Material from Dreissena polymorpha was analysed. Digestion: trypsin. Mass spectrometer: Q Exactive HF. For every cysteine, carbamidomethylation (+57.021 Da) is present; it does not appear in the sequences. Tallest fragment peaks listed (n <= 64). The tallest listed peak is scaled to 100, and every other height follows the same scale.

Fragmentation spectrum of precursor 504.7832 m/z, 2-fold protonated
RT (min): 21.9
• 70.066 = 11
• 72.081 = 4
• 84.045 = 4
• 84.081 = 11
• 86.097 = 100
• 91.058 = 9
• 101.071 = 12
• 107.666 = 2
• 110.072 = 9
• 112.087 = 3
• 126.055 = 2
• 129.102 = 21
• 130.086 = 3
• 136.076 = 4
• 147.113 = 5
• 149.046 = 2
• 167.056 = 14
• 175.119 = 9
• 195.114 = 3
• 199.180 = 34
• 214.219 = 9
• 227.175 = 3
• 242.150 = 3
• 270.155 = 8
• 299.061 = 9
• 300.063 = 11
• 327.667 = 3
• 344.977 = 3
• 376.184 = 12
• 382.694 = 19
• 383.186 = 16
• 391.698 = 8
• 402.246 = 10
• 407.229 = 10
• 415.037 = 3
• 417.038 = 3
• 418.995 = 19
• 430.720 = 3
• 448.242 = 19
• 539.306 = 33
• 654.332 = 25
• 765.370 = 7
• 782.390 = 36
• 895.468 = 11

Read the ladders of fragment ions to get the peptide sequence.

Precursor record: m/z 504.7832 | charge 2+ | neutral mass 1007.552 Da.

y ladder as read from the C-terminus, with water plus a proton (19.018) as the base:
y1 175.119: +156.101 = R
y3 402.246: +227.127 = tentatively A + R, or L/I + N, or Q + V, order unknown
y4 539.306: +137.060 = H
y5 654.332: +115.026 = D
y6 782.390: +128.058 = Q
y7 895.468: +113.078 = L/I
From the final y ion to the full peptide (MH+): 113.09 = L/I

From these steps alone: LLQDH[227.127 Da]R. L = Leu or Ile.

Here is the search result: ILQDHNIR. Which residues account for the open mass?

- NI: calculated 227.127, observed 227.127
The whole peptide comes to 1007.551 Da, against 1007.552 measured.

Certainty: firm, 99%
Marked peaks:
y1+: 175.12
y3+: 402.25
y4+: 539.31
y4++: 270.16
y5+: 654.33
y5++: 327.67
y6+: 782.39
y6++: 391.70
y7+: 895.47
y7++: 448.24
b2+: 227.18
y6-NH3+: 765.37
y6-H2O++: 382.69
y6-NH3++: 383.19
a2+: 199.18
internal LQ: 242.15
Imm-Q-NH3: 84.05
Imm-L/I: 86.10
Imm-Q: 101.07
Imm-H: 110.07
Imm-R-NH3: 112.09